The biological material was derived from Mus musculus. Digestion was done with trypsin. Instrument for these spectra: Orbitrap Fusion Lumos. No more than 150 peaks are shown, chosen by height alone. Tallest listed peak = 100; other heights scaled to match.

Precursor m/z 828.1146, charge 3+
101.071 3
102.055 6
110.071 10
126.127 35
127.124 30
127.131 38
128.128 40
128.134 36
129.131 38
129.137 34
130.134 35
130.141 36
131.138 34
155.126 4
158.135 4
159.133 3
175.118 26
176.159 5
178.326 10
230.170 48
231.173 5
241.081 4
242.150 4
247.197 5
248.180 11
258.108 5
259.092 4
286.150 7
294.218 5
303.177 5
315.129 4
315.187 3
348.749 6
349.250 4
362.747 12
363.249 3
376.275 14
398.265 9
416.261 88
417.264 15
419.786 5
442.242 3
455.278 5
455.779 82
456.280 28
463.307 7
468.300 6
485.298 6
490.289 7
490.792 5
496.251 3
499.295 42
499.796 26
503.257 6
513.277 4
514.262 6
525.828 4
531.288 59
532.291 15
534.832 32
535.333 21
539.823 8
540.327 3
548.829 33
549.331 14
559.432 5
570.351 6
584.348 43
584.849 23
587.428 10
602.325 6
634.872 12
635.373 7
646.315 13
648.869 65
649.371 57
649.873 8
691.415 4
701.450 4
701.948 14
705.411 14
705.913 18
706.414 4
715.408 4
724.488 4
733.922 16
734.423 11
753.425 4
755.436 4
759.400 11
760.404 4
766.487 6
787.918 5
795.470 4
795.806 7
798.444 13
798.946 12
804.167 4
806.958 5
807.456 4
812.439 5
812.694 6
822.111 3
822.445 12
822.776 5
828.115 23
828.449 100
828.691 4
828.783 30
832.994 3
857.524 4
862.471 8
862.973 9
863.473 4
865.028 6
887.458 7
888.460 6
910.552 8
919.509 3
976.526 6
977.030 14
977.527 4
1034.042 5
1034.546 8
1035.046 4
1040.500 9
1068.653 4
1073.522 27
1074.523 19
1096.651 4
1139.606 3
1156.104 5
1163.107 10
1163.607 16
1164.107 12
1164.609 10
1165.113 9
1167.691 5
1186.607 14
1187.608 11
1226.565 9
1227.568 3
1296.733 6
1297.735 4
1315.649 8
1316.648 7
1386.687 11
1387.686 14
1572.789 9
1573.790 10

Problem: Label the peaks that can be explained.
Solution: 175.118 -> y1 +R; 303.177 -> y2 +Q; 416.261 -> y3 +L; 531.288 -> y4 +N(deam); 646.315 -> y5 +D; 759.400 -> y6 +I; 887.458 -> y7 +Q; 1073.522 -> y9 +GE; 1186.607 -> y10 +L; 1315.649 -> y11 +E; 1386.687 -> y12 +A; 1572.789 -> y14 +SV; 587.428 -> b1 +(tmt)-K(tmt); 294.218 -> b1(2+); 724.488 -> b2 +H; 362.747 -> b2(2+); 398.265 -> b3(2+) +A; 910.552 -> b4 +D; 455.779 -> b4(2+); 499.295 -> b5(2+) +S; 1096.651 -> b6 +V; 548.829 -> b6(2+); 1167.691 -> b7 +A; 584.348 -> b7(2+); 1296.733 -> b8 +E; 648.869 -> b8(2+); 705.411 -> b9(2+) +L; 733.922 -> b10(2+) +G; 798.444 -> b11(2+) +E; 862.471 -> b12(2+) +Q; 976.526 -> b14(2+) +ID; 1034.042 -> b15(2+) +N(deam); 286.150 -> y2-NH3; 513.277 -> y4-H2O; 514.262 -> y4-NH3; 490.289 -> b5-H2O(2+); 539.823 -> b6-H2O(2+); 559.432 -> a1; 1068.653 -> a6; 822.111 -> precursor-H2O(3+); 822.445 -> precursor-NH3(3+); 828.115 -> precursor(3+); 242.150 -> internal-QI; 258.108 -> internal-EQ; 315.129 -> internal-GEQ; 101.071 -> imm(Q); 102.055 -> imm(E); 110.071 -> imm(H); 230.170 -> whole tag; 126.127 -> reporter ion; 127.124 -> reporter ion; 127.131 -> reporter ion; 128.128 -> reporter ion; 128.134 -> reporter ion; 129.131 -> reporter ion; 129.137 -> reporter ion; 130.134 -> reporter ion; 130.141 -> reporter ion; 131.138 -> reporter ion; 231.173 -> whole tag M+1; 363.249 -> b2(2+) M+1; 417.264 -> y3 M+1; 456.280 -> b4(2+) M+1; 490.792 -> b5-H2O(2+) M+1; 499.796 -> b5(2+) M+1; 532.291 -> y4 M+1; 540.327 -> b6-H2O(2+) M+1; 549.331 -> b6(2+) M+1; 584.849 -> b7(2+) M+1; 649.371 -> b8(2+) M+1; 649.873 -> b8(2+) M+2; 705.913 -> b9(2+) M+1; 706.414 -> b9(2+) M+2; 734.423 -> b10(2+) M+1; 760.404 -> y6 M+1; 798.946 -> b11(2+) M+1; 822.776 -> precursor-NH3(3+) M+1; 862.973 -> b12(2+) M+1; 863.473 -> b12(2+) M+2; 888.460 -> y7 M+1; 977.030 -> b14(2+) M+1; 977.527 -> b14(2+) M+2; 1034.546 -> b15(2+) M+1; 1035.046 -> b15(2+) M+2; 1074.523 -> y9 M+1; 1187.608 -> y10 M+1; 1297.735 -> b8 M+1; 1316.648 -> y11 M+1; 1387.686 -> y12 M+1; 1573.790 -> y14 M+1

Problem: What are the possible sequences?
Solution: (tmt)-K(tmt)HADSVAELGEQIDN(deam)LQR (99%)

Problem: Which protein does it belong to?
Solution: Myosin-2 (Myh2, G3UW82), residues 1202 to 1219 (shared; other genes: 5).

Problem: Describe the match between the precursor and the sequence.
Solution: The calculated m/z is 828.1149, so the error is -0.4 ppm.

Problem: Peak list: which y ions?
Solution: y1, y2, y3, y4, y5, y6, y7, y9, y10, y11, y12 and y14.